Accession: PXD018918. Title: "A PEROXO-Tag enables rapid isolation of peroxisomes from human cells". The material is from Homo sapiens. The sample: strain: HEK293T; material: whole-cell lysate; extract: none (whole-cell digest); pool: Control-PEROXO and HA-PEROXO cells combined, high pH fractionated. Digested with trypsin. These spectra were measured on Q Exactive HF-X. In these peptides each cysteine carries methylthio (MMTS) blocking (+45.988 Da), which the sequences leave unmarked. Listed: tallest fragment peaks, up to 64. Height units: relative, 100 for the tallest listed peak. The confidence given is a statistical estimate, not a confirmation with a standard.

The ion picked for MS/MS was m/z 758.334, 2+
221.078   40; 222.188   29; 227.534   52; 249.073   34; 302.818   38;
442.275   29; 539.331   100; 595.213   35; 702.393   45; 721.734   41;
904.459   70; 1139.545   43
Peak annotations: 539.331 y5 | 904.459 y8 | 702.393 y6 | 221.078 a2 | 249.073 b2 | 442.275 y4
Best candidate: CVESFSDYPPLGR (prob. 0.90)
Mods: only the fixed ones | Formula: C66H98N16O21S2 | Monoisotopic mass: 1514.6534 Da | Bond coverage: 5 of 12 | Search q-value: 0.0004 | Neutral mass: 1514.653 Da | Residues whose order the peaks leave open: C1-V2, E3-F5, S6-D7, P10-R13